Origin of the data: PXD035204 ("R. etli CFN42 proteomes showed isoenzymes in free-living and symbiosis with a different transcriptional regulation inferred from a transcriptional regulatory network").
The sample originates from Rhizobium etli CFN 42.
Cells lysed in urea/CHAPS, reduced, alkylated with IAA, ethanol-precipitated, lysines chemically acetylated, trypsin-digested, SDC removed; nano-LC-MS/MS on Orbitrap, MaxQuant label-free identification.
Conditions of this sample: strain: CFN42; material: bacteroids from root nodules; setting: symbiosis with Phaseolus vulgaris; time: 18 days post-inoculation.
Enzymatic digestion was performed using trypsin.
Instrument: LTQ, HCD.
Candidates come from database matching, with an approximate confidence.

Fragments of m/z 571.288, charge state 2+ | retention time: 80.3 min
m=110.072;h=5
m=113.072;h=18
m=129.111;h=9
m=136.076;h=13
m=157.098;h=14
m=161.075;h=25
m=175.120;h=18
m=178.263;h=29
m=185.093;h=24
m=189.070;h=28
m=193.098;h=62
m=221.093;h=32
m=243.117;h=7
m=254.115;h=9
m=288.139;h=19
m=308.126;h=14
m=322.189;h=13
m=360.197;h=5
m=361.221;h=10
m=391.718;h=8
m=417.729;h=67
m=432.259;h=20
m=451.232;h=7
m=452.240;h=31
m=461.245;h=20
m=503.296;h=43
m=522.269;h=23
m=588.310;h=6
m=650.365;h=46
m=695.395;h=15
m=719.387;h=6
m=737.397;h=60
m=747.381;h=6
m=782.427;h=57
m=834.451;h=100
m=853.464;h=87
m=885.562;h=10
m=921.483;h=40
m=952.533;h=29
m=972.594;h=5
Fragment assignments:
136.076: immonium Y
157.098: internal-SP-CO
175.120: y1
185.093: internal-SP
193.098: a2
221.093: b2
308.126: b3
360.197: y7-H2O^2
361.221: y3
417.729: y8^2
432.259: y4
452.240: y9-H2O^2
461.245: y9^2
503.296: y5
650.365: y6
719.387: y7-H2O
737.397: y7
834.451: y8
921.483: y9
Rank 1: GYSPSFAASVR, very strong, 99%
Mods: none; Calculated monoisotopic mass: 1140.5564 Da; Share of listed intensity explained: 60%; Backbone bonds with an ion: 8 of 10; Source protein: Hydrolase protein (RHE_CH03134, Q2K5I6); Protein positions: 89-99; Taxon: Rhizobium etli